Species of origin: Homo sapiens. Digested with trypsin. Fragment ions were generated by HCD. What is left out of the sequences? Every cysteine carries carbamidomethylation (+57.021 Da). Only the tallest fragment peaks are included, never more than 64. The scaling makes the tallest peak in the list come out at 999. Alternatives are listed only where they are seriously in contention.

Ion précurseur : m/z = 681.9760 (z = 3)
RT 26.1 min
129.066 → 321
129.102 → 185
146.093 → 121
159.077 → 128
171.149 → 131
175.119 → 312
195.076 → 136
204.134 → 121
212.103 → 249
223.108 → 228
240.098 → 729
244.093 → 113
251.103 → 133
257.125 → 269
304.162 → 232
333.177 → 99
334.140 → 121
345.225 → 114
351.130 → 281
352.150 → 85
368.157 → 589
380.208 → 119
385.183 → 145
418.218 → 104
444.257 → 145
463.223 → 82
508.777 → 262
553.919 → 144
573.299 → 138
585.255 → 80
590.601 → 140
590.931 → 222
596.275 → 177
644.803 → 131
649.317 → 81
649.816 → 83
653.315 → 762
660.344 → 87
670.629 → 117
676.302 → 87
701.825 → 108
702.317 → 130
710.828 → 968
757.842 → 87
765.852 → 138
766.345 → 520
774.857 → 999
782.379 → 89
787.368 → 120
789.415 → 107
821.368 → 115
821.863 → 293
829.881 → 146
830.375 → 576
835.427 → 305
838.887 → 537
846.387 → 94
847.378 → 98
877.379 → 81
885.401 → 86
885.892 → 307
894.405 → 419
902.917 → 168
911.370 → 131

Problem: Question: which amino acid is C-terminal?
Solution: The residue is arginine (R).

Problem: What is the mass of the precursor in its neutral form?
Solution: 2042.906 Da, obtained as 3 × (m/z − 1.00728).

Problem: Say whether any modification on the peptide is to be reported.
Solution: Modified: yes (cyclisation to pyroglutamate on the N-terminus).

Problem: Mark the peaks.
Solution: y1 +R 175.119, y3 +LG 345.225, y6^2 +ERE 380.208, y7^2 +K 444.257, y8^2 +E 508.777, y9^2 +E 573.299, y10^2 +C 653.315, y11^2 +D 710.828, y12^2 +Q 774.857, y13^2 +Q 838.887, y14^2 +Q 902.917, b2 +(pyro)-QQ 240.098, b3 +Q 368.157, y10-NH3^2 644.803, y11-H2O^2 701.825, y11-NH3^2 702.317, y12-H2O^2 765.852, y12-NH3^2 766.345, y13-H2O^2 829.881, y13-NH3^2 830.375, y14-NH3^2 894.405, b3-NH3 351.130, a2 212.103, prec-NH3^3 676.302, int(QD) 244.093, int(QQ) 257.125, int(QQQ) 385.183

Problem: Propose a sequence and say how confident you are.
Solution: (pyro)-QQQQQDCEEKERELGR, firm, 99%

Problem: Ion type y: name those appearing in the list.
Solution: y1, y3, y6, y7, y8, y9, y10, y11, y12, y13 and y14.

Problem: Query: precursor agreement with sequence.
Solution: Taking 681.9765 as the calculated m/z, the error equals -0.7 ppm.

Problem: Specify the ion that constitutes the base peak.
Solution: The m/z 774.857 peak is y12^2, meaning the last 12 residues (QDCEEKERELGR), charge 2+.